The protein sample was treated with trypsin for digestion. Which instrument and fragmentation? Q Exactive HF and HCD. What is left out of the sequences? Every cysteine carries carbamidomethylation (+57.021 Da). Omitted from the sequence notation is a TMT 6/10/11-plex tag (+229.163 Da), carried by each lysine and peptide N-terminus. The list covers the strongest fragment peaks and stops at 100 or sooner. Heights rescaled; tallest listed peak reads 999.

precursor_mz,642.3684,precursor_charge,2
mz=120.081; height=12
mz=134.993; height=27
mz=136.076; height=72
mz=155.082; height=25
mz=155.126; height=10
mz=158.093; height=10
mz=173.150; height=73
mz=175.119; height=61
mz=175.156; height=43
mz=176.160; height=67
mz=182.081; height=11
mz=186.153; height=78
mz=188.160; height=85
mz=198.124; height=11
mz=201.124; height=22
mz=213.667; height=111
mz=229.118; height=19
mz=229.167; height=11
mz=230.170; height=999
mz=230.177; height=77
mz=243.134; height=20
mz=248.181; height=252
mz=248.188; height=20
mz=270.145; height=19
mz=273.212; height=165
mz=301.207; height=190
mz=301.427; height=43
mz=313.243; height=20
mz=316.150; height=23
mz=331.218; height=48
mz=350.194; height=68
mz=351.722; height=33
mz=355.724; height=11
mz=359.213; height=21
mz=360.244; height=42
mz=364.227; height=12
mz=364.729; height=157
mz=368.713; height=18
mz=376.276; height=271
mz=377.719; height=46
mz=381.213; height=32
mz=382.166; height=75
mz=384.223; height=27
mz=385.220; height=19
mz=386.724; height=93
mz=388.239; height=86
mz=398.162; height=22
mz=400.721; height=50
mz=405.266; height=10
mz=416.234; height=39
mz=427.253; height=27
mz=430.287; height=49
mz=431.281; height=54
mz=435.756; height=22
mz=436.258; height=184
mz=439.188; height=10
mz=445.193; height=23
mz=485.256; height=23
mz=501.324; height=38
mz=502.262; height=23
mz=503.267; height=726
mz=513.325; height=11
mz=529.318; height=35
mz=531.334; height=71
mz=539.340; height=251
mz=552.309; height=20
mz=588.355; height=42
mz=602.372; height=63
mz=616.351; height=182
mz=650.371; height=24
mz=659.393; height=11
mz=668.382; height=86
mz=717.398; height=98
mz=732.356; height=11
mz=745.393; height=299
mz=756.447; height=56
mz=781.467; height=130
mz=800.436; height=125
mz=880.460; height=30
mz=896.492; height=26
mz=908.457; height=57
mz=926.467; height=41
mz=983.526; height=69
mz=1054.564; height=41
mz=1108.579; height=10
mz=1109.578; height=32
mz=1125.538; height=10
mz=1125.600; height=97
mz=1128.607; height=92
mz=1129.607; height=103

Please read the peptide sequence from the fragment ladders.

Neutral precursor mass: 1282.722 Da, from m/z 642.3684 at charge 2+.

Stepping through the y ions from the C-terminus, beginning from water plus a proton (19.018):
y1 376.276: +357.258 = K(+229.16)
y2 539.340: +163.064 = Y
y3 668.382: +129.042 = E
y4 781.467: +113.085 = L/I
y5 896.492: +115.025 = D
y6 983.526: +87.034 = S
The gap from the last y ion to the whole peptide (MH+) is 300.20, which corresponds to A with the terminal +229.16

b series, N-terminal end first, starting from the mass of a proton (1.007):
b1 301.207: +300.200 = A with the terminal +229.16
b2 388.239: +87.032 = S
b3 503.267: +115.028 = D
b4 616.351: +113.084 = L/I
b5 745.393: +129.042 = E
b6 908.457: +163.064 = Y
(MH+ - H2O) less the final b ion: 357.26 = K(+229.16)

Answer: the peptide is ASDLEYK, with calculated mass 1282.717 Da. The steps do not tell L from I, so the letters chosen there are not shown by the ladders.

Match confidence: high, 99%
Ions assigned: Imm-Y (136.08), whole tag (230.17), a1 (273.21), b1 (301.21), int(SDL) (316.15), a2 (360.24), y1 (376.28), b2 (388.24), int(SDLE) (445.19), b3-H2O (485.26), b3 (503.27), y2 (539.34), a4 (588.36), b4 (616.35), y3-H2O (650.37), y3 (668.38), a5 (717.40), b5 (745.39), y4 (781.47), a6 (880.46), y5 (896.49), b6 (908.46), y6 (983.53)